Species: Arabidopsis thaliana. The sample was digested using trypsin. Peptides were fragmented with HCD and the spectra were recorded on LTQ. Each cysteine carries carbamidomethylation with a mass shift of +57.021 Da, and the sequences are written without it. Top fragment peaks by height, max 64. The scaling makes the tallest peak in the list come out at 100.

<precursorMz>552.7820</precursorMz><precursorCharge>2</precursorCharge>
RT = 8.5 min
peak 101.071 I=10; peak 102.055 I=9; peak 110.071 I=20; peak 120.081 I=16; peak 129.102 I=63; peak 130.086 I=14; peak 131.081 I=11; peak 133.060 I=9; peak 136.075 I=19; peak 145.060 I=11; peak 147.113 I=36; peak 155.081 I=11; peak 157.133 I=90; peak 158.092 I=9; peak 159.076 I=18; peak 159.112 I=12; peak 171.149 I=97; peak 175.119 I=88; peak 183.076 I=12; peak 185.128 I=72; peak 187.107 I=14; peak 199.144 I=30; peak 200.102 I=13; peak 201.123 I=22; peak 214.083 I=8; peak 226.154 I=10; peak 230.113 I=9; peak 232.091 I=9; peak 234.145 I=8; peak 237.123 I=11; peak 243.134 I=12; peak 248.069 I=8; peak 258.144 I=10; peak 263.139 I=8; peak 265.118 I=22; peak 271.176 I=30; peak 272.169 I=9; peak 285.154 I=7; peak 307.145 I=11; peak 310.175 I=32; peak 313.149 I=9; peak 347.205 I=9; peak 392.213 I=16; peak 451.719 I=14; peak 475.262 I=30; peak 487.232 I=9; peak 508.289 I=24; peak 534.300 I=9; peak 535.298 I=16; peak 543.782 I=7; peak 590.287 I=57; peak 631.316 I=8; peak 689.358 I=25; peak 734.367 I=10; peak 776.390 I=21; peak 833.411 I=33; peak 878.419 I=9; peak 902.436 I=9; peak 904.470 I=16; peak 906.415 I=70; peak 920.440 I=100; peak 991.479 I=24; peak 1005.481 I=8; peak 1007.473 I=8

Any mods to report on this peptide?
Nope.

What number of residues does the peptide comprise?
11 residues long.

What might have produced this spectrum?
1) VVGDENVGTSK, probability 95%

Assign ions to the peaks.
147.113 y_1; 234.145 y_2; 392.213 y_4; 734.367 y_7; 906.415 y_9; 1005.481 y_10; 199.144 b_2; 129.102 y_1-H2O; 130.086 y_1-NH3; 171.149 a_2; 258.144 int. VGT; 102.055 Imm-E
Probable co-eluting peptide: LASGSVDQTAR, 2+, precursor 552.79. Ions: 175.119 y_1; 185.128 b_2; 347.205 y_3; 475.262 y_4; 590.287 y_5; 689.358 y_6; 776.390 y_7; 833.411 y_8; 920.440 y_9; 991.479 y_10